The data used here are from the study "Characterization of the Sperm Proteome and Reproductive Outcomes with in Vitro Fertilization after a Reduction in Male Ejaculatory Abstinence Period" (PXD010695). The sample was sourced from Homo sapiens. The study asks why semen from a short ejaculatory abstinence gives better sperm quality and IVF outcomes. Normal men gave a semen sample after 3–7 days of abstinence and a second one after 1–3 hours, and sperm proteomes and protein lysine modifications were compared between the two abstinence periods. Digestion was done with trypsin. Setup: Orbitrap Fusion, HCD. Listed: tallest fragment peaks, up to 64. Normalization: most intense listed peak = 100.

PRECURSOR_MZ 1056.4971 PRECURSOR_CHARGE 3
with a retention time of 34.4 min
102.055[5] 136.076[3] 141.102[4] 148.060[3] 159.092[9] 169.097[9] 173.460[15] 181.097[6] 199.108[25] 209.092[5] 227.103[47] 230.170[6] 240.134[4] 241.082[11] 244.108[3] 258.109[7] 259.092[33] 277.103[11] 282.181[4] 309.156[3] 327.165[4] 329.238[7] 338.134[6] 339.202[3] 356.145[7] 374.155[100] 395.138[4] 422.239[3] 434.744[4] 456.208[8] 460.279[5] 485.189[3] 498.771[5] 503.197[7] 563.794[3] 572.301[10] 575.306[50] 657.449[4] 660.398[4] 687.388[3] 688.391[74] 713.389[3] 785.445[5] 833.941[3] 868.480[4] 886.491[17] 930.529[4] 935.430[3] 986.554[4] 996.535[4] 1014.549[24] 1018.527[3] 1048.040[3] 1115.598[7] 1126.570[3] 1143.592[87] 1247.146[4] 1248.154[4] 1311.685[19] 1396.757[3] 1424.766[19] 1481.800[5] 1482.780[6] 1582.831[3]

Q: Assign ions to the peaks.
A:
mz,ion
148.060,y(1)
277.103,y(2)
374.155,y(3)
503.197,y(4)
329.238,b(1)
460.279,b(2)
575.306,b(3)
688.391,b(4)
785.445,b(5)
886.491,b(6)
1014.549,b(7)
1143.592,b(8)
1311.685,b(10)
1424.766,b(11)
1481.800,b(12)
1582.831,b(13)
259.092,y(2)-H2O
356.145,y(3)-H2O
485.189,y(4)-H2O
868.480,b(6)-H2O
996.535,b(7)-H2O
1126.570,b(8)-NH3
660.398,a(4)
986.554,a(7)
1115.598,a(8)
141.102,int(PA-CO)
169.097,int(PA)
181.097,int(PT-H2O)
199.108,int(PT)
209.092,int(EP-H2O)
227.103,int(EP)
244.108,int(GW)
258.109,int(QE)
282.181,int(PAL)
309.156,int(PTQ-H2O)
327.165,int(PTQ)
339.202,int(PALG)
395.138,int(C[Carbamidomethyl]YA)
456.208,int(PTQE)
102.055,imm. E
136.076,imm. Y
159.092,imm. W
230.170,intact tag

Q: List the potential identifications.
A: [TMT6plex]-VMDLPTQEPALGTTC[Carbamidomethyl]YASGWGSIEPEE
Probability correct: 99%

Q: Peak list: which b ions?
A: b1, b2, b3, b4, b5, b6, b7, b8, b10, b11, b12 and b13.